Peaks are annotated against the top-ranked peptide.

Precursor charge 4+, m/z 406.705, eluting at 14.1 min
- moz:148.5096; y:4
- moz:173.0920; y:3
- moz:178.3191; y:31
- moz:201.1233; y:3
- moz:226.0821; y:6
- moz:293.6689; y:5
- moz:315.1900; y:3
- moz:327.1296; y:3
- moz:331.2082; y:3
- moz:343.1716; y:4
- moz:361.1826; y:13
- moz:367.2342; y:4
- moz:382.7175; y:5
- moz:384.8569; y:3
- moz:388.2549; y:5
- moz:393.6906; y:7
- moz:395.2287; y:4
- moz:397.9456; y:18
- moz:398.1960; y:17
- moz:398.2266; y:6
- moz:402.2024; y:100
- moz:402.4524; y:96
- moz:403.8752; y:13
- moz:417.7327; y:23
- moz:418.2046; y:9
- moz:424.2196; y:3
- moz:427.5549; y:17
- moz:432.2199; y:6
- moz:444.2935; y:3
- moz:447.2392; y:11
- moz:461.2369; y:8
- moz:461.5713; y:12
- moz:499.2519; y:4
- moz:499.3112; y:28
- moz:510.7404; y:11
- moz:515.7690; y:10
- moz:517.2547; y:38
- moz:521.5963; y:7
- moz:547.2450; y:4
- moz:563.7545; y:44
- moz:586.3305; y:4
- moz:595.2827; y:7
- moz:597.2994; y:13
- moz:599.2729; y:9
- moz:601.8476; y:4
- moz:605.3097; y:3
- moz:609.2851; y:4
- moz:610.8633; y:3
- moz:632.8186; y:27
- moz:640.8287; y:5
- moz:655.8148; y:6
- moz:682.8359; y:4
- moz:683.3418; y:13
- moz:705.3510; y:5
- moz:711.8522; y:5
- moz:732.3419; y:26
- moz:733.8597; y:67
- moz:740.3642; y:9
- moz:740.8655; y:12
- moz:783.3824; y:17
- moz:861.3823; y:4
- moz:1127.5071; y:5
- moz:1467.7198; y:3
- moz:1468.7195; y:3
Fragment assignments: 331.2082: y3 +VGR; 444.2935: y4 +I; 605.3097: y11++; 403.8752: y11+++; 640.8287: y12++ +A; 427.5549: y12+++; 461.2369: y13+++ +T; 499.2519: y14+++ +N; 315.1900: z3 +VGR; 499.3112: z5 +AI; 382.7175: z8++ +AGH; 447.2392: z9++ +E; 515.7690: z10++ +H; 597.2994: z11++ +Y; 632.8186: z12++ +A; 683.3418: z13++ +T; 740.3642: z14++ +N; 361.1826: c3 +QNT; 432.2199: c4 +A; 595.2827: c5 +Y; 732.3419: c6 +H; 861.3823: c7 +E; 563.7545: c10++ +AGH; 599.2729: c11++ +A; 655.8148: c12++ +I; 705.3510: c13++ +V; 733.8597: c14++ +G; 682.8359: y13-NH3++; 226.0821: b2-NH3; 327.1296: b3-NH3; 402.2024: precursor-H2O++++; 402.4524: precursor-NH3++++; 173.0920: TA internal; 461.5713: y13+++ isotope; 740.8655: z14++ isotope
Hits:
1. QNTAYHEAGHAIVGR, 0.99
Molecular formula: C69H106N24O22 | Intensity explained: 70%

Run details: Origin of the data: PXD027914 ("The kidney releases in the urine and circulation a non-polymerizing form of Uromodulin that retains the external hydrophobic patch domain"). Sample details: organism: Homo sapiens; method: Orbitrap Fusion Lumos, trypsin digest, EThcD. Digestion: trypsin. Fragmentation mode: EThcD.